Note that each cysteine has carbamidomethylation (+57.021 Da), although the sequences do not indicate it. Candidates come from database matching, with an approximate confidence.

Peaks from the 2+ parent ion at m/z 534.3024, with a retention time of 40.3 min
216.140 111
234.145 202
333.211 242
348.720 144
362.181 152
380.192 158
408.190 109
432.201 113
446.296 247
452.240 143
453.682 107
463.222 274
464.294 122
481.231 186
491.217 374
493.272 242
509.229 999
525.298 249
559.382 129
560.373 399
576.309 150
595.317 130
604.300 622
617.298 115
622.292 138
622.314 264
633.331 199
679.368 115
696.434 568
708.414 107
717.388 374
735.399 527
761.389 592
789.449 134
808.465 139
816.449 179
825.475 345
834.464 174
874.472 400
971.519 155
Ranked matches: {"ELEHILVSK": "very strong"}
Modifications: none
Chemical formula: C48H82N12O15
Intensity explained: 61%
Measured neutral mass: 1066.590 Da
Cleavage: one end was not made by the enzyme
What each peak is: 234.145 = y2, 333.211 = y3, 348.720 = y6^2, 362.181 = int(LEH-H2O), 380.192 = int(LEH), 446.296 = y4, 491.217 = b4-H2O, 493.272 = int(LEHI), 509.229 = b4, 525.298 = precursor-H2O^2, 559.382 = y5, 604.300 = b5-H2O, 622.314 = b5, 696.434 = y6, 717.388 = b6-H2O, 735.399 = b6, 816.449 = b7-H2O, 825.475 = y7, 834.464 = b7

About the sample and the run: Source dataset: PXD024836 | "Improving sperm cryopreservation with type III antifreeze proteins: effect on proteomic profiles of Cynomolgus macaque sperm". Experimental condition: organism: Macaca fascicularis; material: sperm. Digestion: trypsin. Spectra were acquired on timsTOF Pro.